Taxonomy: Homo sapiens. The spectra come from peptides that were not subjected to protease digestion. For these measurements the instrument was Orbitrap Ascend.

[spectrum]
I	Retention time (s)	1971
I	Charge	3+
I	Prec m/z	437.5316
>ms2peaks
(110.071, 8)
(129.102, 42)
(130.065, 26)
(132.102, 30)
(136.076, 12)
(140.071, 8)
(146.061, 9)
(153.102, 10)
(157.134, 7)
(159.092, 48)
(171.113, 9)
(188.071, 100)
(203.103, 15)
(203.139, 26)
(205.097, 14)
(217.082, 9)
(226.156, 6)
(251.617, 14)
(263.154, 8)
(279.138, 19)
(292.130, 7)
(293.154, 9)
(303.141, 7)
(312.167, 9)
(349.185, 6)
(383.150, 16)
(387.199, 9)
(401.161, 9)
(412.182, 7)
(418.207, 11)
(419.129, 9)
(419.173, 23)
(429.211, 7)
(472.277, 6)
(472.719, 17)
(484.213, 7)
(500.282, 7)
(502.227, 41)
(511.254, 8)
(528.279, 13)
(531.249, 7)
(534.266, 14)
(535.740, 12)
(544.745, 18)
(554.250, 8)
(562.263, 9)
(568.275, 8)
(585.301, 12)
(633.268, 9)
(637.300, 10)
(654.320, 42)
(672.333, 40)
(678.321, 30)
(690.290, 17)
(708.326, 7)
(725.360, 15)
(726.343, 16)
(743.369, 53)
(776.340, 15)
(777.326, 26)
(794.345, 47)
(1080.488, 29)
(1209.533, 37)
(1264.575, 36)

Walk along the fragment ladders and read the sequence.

Precursor at m/z 437.5316 and 3+, hence neutral mass 1309.573 Da.

y ladder, starting at 19.018 for water plus a proton, read from the C-terminus:
y1 205.097: +186.079 = W
y2 292.130: +87.033 = S
y 534.266: +242.136 = a gap (could be E + L/I, or K + N, in either order)
y 678.321: +144.055 = a gap (could be G + S, in either order)
y 1080.488: +402.167 = a gap of unknown composition
y 1209.533: +129.045 = E
Gap between the last y ion and the whole peptide (MH+): 101.05 = T

Reading the b ions from the N-terminus, with a proton (1.007) as the start:
b 387.199: +386.192 = a gap of unknown composition
b 502.227: +115.028 = D
b 633.268: +131.041 = M
b 690.290: +57.022 = G
b 777.326: +87.036 = S

Given the precursor mass, the b ion at 387.199 and the y ion at 1080.488 break bonds that are 156.10 apart: R

Together the steps give TERDMGS{242.136}SW, with each open stretch written as its mass.

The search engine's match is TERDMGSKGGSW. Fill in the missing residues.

KGG weighs 242.138, for the gap of 242.136.
The whole peptide comes to 1309.572 Da, against 1309.573 measured.

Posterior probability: 99%
Fragment matches: 159.092 = imm W | 203.103 = a2 | 205.097 = y1 | 251.617 = b4++ | 292.130 = y2 | 387.199 = b3 | 472.719 = b9-H2O++ | 484.213 = b4-H2O | 502.227 = b4 | 534.266 = y5 | 544.745 = b11-H2O++ | 633.268 = b5 | 678.321 = y7 | 690.290 = b6 | 777.326 = b7 | 1080.488 = y10 | 1209.533 = y11